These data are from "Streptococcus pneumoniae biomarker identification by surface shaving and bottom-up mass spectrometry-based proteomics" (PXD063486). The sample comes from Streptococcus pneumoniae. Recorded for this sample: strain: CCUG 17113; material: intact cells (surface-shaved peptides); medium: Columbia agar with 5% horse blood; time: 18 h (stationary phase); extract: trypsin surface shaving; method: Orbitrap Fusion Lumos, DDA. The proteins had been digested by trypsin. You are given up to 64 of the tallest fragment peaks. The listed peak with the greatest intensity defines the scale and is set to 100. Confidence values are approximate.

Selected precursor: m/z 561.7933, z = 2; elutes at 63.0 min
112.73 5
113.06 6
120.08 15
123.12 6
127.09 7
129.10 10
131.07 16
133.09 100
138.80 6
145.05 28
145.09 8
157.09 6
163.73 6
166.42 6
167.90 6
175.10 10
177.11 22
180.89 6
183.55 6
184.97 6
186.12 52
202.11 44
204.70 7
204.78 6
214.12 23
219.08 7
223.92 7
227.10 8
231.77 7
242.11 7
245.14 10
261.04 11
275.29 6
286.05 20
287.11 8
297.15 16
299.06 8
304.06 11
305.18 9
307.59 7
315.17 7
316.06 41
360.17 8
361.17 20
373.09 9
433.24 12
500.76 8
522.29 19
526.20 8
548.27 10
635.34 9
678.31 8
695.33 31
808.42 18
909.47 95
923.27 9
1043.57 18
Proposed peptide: NVTLFDQTGK
Certainty: very strong
Chemical formula: C49H79N13O17; Calculated monoisotopic mass: 1121.5717 Da; Error: +0.3 ppm; Matched intensity: 35%; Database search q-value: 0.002; Species: Streptococcus pneumoniae; Observed mass: 1121.572 Da; Residues the ladder does not order: N1-V2, T8-K10
Fragment ions:
y8 909.47
a2 186.12
y6 695.33
b2 214.12
y7 808.42
b3-H2O 297.15
imm. F 120.08
y4 433.24
y5 548.27
y1-H2O 129.10
y3 305.18
y6-NH3 678.31
b3 315.17